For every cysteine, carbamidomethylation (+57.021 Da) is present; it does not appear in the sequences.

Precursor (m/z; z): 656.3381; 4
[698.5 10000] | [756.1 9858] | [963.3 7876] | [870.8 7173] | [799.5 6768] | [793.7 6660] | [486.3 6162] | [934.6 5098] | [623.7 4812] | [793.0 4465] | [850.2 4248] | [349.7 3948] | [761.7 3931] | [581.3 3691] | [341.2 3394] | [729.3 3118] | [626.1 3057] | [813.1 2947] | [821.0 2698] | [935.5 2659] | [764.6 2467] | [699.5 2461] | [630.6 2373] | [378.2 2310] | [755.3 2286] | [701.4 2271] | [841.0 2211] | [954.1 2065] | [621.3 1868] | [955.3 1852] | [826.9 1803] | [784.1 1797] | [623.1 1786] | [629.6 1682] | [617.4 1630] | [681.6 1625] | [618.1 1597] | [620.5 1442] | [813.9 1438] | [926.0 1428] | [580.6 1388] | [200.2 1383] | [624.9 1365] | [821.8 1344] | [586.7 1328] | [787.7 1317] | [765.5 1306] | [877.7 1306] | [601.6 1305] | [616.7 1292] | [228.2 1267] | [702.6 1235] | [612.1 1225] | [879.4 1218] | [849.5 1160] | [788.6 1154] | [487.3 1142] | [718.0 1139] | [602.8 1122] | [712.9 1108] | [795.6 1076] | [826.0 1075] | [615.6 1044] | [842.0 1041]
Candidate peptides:
* NLIYITCHLKVTPADQGPDPQNK | firm, 99%
Mods: only the fixed ones; Elemental formula: C115H184N32O36S; Theoretical neutral mass: 2621.3272 Da; Intensity explained: 44%; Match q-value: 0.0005; Protein: Zona pellucida sperm-binding protein 3 (ZP3, P79762); Organism: Gallus gallus; Neutral mass: 2621.323 Da; Residues whose order the peaks leave open: N1-L2, Y4-I5, T6-T12, P13-A14, P18-D19, P20-K23
Fragment assignments: 698.5 y6 | 963.3 b17++ | 870.8 b15++ | 799.5 y21+++ | 486.3 y4 | 934.6 b16++ | 623.7 b16+++ | 349.7 y6++ | 761.7 y20+++ | 341.2 b3 | 729.3 b12++ | 813.1 b14++ | 699.5 y6 13C | 755.3 y7 | 617.4 b5 | 200.2 a2 | 228.2 b2 | 487.3 y4 13C

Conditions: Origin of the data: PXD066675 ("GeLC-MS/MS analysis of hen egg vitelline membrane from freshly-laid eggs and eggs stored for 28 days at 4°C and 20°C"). Origin (species): Gallus gallus. Enzyme: trypsin. The experiment used LTQ Orbitrap Velos as its mass spectrometer. Fragment masses are of low resolution, good to about 0.5 m/z.